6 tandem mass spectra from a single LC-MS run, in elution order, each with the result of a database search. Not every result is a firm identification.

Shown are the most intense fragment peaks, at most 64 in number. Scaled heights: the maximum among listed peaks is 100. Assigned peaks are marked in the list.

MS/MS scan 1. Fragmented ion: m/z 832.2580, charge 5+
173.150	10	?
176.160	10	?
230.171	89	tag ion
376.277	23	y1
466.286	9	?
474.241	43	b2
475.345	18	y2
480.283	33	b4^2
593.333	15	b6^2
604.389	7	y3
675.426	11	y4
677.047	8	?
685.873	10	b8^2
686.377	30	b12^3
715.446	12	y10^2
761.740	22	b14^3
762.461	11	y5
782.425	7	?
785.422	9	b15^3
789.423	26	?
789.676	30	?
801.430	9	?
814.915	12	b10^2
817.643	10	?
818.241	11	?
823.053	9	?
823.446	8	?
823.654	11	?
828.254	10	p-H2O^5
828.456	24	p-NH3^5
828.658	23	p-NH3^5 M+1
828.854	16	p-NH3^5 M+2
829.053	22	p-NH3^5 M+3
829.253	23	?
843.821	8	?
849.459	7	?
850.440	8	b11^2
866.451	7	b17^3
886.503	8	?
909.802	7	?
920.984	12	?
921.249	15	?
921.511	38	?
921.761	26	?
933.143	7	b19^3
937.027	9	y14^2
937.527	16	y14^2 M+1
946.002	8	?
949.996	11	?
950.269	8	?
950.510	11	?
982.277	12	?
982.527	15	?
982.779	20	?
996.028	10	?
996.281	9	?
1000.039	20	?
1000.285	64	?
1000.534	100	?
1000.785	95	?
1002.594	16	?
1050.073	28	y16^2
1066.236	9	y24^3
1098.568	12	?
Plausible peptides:
#1 [+229.1629]-EDQK[+229.1629]PEANEEAK[+229.1629]PEANEEAK[+229.1629]PAASAEVK[+229.1629] picked at isotope +2 [99%]
Calculated mass: 4154.2357 Da

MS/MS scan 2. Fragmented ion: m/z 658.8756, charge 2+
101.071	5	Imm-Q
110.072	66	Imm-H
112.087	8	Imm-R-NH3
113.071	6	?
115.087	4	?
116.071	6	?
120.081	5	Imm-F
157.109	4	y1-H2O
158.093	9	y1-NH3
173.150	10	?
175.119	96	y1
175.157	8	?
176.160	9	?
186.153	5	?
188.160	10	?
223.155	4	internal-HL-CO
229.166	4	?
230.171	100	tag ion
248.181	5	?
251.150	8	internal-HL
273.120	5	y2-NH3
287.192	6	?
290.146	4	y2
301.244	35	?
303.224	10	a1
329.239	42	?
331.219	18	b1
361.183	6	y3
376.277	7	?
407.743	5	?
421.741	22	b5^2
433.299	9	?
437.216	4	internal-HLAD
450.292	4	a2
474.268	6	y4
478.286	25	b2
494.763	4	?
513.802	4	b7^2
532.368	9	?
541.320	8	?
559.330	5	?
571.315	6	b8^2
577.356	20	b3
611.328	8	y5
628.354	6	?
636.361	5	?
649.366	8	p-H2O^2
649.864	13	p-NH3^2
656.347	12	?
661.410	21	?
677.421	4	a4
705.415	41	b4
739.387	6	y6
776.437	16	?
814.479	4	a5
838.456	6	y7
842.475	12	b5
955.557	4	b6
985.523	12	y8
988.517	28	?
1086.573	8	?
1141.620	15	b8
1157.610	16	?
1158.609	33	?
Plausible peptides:
#1 [+229.1629]-TFVQHLADR picked at isotope +1 [99%]
Calculated mass: 1314.7247 Da

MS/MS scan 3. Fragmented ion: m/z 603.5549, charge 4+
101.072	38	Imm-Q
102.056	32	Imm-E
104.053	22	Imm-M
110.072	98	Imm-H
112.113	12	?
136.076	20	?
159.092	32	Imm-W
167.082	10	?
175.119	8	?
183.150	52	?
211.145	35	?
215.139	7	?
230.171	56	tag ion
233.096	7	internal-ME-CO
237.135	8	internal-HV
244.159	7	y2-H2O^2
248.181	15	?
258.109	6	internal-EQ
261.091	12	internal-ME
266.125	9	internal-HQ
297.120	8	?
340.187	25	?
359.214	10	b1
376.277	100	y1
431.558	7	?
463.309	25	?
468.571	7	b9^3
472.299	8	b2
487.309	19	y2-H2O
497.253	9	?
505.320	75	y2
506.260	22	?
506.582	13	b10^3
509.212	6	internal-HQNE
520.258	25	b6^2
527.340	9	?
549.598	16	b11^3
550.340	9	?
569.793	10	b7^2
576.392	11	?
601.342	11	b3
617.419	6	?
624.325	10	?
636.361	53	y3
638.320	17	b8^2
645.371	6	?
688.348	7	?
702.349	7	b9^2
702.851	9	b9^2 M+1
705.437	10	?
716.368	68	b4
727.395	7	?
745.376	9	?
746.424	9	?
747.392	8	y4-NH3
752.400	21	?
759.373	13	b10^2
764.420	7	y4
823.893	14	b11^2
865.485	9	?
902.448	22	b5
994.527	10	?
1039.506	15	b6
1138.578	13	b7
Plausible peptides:
#1 [+229.1629]-ELEDWHVHQNEQMEK[+229.1629] picked at isotope +1 [99%]
Calculated mass: 2409.1789 Da

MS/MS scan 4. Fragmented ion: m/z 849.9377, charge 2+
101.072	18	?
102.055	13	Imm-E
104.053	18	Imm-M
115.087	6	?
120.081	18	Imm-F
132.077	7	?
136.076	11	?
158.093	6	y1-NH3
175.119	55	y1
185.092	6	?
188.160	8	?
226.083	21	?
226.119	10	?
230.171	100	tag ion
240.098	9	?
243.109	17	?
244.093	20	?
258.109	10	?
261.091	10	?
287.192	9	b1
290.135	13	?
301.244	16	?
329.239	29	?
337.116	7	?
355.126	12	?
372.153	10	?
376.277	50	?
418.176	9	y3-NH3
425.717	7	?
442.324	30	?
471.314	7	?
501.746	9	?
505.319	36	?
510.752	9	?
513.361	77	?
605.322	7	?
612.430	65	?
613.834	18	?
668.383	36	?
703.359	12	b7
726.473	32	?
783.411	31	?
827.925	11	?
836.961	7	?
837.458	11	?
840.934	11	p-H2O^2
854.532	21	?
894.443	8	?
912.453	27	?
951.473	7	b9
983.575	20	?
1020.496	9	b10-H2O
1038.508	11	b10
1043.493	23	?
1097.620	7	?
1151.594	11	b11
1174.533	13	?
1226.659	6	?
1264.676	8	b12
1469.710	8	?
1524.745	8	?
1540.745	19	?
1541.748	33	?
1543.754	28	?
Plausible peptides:
#1 [+229.1629]-GGGTGSGFTSLLMER [90%]
Calculated mass: 1697.8610 Da | Mass error: -0.1 ppm

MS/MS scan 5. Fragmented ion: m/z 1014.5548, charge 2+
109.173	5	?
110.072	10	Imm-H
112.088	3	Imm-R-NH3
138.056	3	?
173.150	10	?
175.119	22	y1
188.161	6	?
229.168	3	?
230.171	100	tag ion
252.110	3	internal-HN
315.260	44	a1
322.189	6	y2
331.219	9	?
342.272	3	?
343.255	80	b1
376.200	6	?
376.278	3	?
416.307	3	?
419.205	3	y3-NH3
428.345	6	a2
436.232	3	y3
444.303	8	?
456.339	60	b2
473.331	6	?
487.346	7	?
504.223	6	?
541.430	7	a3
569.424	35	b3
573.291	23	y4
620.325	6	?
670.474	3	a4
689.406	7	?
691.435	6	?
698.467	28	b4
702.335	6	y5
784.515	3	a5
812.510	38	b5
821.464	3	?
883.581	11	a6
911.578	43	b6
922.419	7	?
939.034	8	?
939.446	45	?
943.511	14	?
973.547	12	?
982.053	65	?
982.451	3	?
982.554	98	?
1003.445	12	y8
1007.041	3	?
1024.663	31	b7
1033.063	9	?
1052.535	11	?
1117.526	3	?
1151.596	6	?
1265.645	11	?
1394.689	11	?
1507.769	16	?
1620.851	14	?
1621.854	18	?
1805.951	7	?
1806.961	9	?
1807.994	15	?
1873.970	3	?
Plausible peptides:
#1 [+229.1629]-ILLENVIP[+15.9949]GMEHNFR picked at isotope +1 [70%]
#2 [+229.1629]-ILLENVIPGM[+15.9949]EHNFR picked at isotope +1 [30%]
The peaks do not settle the modification site.

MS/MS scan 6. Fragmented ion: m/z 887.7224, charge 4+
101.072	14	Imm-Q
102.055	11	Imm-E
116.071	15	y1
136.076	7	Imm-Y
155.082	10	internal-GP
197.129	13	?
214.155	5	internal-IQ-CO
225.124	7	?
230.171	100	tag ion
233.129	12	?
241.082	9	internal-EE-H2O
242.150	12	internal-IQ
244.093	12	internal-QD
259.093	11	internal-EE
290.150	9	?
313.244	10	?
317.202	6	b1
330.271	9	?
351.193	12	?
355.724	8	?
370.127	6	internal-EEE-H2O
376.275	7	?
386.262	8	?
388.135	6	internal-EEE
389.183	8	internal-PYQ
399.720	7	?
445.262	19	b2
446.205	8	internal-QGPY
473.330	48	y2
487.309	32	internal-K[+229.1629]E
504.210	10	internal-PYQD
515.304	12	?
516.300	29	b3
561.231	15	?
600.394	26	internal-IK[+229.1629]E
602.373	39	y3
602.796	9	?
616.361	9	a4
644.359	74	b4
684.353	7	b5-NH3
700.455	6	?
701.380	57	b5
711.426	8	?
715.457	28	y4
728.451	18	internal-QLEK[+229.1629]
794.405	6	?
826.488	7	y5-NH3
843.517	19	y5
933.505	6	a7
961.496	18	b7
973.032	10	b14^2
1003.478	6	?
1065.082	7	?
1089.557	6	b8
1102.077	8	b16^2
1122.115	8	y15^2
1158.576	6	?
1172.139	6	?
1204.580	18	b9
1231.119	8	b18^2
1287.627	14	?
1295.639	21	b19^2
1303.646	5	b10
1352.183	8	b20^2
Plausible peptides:
#1 [+229.1629]-SQAQGPYQDVGNIK[+229.1629]EEEEEIQLEK[+229.1629]P picked at isotope +2 [99%]
Calculated mass: 3544.8506 Da

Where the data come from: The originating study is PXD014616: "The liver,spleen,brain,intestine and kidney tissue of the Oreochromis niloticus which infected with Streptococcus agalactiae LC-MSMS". Sample: Oreochromis niloticus niloticus. Sample details: fraction: 5. The protein sample was treated with trypsin for digestion. The instrument in this experiment was Q Exactive; ions were fragmented by HCD.